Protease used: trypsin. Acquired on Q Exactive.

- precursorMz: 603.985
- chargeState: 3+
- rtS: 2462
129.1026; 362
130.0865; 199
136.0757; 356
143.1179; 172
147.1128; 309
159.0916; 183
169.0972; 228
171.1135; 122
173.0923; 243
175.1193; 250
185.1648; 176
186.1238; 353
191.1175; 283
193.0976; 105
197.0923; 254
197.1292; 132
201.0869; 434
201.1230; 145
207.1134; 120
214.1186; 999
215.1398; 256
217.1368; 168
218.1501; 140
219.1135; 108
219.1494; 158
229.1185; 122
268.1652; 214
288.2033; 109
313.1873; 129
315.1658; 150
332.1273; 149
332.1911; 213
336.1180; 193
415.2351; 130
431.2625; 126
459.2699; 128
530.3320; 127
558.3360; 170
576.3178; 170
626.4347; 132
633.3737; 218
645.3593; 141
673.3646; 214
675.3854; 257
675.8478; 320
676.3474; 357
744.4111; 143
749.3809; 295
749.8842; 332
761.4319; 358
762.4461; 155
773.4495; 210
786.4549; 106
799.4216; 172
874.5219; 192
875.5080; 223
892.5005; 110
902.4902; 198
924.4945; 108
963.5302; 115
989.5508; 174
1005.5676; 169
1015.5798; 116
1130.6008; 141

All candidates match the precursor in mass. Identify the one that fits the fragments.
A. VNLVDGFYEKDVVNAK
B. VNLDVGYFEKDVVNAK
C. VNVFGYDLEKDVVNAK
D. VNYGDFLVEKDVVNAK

Choice C, VNVFGYDLEKDVVNAK.

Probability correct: 99%
Fragment ions:
* 147.1128 = y(1) +K
* 218.1501 = y(2) +A
* 332.1911 = y(3) +N
* 431.2625 = y(4) +V
* 530.3320 = y(5) +V
* 645.3593 = y(6) +D
* 773.4495 = y(7) +K
* 902.4902 = y(8) +E
* 1015.5798 = y(9) +L
* 1130.6008 = y(10) +D
* 675.8478 = y(12)^2 +GY
* 749.3809 = y(13)^2 +F
* 214.1186 = b(2) +VN
* 313.1873 = b(3) +V
* 129.1026 = y(1)-18
* 130.0865 = y(1)-17
* 201.1230 = y(2)-17
* 315.1658 = y(3)-17
* 197.0923 = b(2)-17
* 186.1238 = a(2)
* 336.1180 = internal GYD
* 136.0757 = imm. Y
* 676.3474 = y(12)^2 iso1
* 749.8842 = y(13)^2 iso1